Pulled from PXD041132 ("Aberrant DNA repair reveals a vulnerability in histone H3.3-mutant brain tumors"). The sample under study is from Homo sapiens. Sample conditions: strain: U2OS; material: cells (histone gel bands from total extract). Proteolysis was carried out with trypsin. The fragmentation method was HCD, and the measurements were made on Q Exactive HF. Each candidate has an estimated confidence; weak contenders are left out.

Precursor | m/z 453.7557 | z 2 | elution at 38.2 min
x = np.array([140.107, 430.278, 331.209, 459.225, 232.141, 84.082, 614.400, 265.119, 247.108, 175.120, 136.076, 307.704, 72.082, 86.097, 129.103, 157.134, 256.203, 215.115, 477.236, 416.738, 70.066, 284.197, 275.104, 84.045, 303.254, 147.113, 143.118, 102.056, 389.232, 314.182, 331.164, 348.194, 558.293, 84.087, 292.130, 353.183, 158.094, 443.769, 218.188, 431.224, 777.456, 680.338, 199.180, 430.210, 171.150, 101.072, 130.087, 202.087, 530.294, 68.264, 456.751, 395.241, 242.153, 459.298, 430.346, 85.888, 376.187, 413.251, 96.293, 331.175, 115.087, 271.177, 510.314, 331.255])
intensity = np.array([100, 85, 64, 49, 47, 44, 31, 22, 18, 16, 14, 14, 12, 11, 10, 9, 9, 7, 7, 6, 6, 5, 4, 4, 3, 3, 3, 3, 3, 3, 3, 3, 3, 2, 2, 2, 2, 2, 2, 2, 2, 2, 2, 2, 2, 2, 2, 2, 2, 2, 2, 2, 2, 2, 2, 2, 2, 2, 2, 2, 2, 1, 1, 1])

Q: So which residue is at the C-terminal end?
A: Arginine (R)

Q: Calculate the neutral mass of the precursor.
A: 905.497 Da, i.e. (m/z − 1.00728) × 2.

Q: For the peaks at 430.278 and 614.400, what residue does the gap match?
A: The distance between the peaks is 184.122, which fits the residue mass of lysine (K) with propionylation, 184.121.

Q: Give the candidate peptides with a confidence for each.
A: EYK[+56.0262]VVGR
Est. probability: 90%

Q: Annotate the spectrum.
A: 72.082 immonium V, 84.045 immonium E-H2O, 102.056 a1+, 136.076 immonium Y, 158.094 y1-NH3+, 175.120 y1+, 215.115 y2-NH3+, 232.141 y2+, 256.203 internal K[+56.0262]V-CO, 265.119 a2+, 275.104 b2-H2O+, 284.197 internal K[+56.0262]V, 307.704 y5++, 314.182 y3-NH3+, 331.209 y3+, 348.194 internal YK[+56.0262], 389.232 y6++, 413.251 y4-NH3+, 430.278 y4+, 459.225 b3-H2O+, 477.236 b3+, 558.293 b4-H2O+, 614.400 y5+, 777.456 y6+

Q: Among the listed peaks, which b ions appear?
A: b3.